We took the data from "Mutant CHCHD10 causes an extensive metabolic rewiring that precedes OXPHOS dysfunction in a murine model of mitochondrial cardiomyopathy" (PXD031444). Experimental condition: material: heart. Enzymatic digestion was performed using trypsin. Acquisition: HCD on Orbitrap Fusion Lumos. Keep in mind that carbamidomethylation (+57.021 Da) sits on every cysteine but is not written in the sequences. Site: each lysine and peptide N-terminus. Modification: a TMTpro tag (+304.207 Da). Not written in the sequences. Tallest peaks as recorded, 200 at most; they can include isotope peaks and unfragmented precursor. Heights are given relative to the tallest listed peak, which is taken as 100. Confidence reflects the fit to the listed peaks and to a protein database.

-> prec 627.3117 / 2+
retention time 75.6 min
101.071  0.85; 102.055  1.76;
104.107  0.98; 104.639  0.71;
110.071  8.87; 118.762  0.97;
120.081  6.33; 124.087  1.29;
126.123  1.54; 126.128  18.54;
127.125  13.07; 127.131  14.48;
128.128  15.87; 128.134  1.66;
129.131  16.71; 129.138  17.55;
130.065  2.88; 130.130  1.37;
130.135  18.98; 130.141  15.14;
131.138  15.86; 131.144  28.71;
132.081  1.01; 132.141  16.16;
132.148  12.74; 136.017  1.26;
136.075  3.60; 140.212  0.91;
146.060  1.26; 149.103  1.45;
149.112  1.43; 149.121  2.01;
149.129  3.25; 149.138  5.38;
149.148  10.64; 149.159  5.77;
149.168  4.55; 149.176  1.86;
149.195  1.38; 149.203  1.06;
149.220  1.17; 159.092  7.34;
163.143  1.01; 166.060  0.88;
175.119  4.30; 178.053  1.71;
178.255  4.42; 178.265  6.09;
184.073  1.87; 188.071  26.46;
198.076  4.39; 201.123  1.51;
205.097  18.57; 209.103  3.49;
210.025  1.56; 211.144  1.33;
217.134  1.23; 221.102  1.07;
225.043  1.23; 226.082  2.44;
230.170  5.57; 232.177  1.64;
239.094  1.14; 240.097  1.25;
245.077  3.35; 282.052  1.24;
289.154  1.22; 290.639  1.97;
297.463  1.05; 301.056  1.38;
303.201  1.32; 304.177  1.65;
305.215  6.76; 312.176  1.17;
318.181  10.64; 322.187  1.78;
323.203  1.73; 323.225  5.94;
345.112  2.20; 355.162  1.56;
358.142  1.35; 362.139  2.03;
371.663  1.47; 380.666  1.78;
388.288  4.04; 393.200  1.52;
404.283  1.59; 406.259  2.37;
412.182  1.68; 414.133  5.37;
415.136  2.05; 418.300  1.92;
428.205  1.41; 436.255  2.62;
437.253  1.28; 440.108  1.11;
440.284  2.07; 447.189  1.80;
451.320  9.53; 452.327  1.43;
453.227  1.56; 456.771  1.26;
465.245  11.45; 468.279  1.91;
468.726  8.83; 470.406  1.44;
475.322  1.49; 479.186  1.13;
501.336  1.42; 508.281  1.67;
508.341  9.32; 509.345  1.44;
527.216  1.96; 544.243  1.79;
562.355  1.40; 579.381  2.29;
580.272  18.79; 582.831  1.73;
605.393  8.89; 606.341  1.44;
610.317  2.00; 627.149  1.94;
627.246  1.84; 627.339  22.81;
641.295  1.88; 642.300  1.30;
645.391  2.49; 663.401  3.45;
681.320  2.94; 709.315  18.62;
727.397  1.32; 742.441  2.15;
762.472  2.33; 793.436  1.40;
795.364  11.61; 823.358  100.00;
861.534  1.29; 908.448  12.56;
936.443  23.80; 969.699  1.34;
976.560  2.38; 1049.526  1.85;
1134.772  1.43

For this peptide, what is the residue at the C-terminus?
W (tryptophan).

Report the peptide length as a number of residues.
Number of residues: 7.

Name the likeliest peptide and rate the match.
CDENILW (secure, 99%)

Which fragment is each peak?
102.055 (immonium E), 126.123 (reporter), 126.128 (reporter), 127.125 (reporter), 127.131 (reporter), 128.128 (reporter), 128.134 (reporter), 129.131 (reporter), 129.138 (reporter), 130.130 (reporter), 130.135 (reporter), 130.141 (reporter), 131.138 (reporter), 131.144 (reporter), 132.141 (reporter), 132.148 (reporter), 159.092 (immonium W), 205.097 (y1), 245.077 (internal DE), 305.215 (tag ion), 318.181 (y2), 465.245 (b1), 580.272 (b2), 681.320 (a3), 709.315 (b3), 795.364 (a4), 823.358 (b4), 908.448 (a5), 936.443 (b5), 1049.526 (b6)

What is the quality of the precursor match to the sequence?
The error is +0.5 ppm relative to the theoretical m/z of 627.3114.

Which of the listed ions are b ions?
b1, b2, b3, b4, b5 and b6.

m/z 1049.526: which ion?
m/z 1049.526 = b6; the first 6 residues (CDENIL), charge 1+.

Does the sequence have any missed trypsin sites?
The peptide contains none.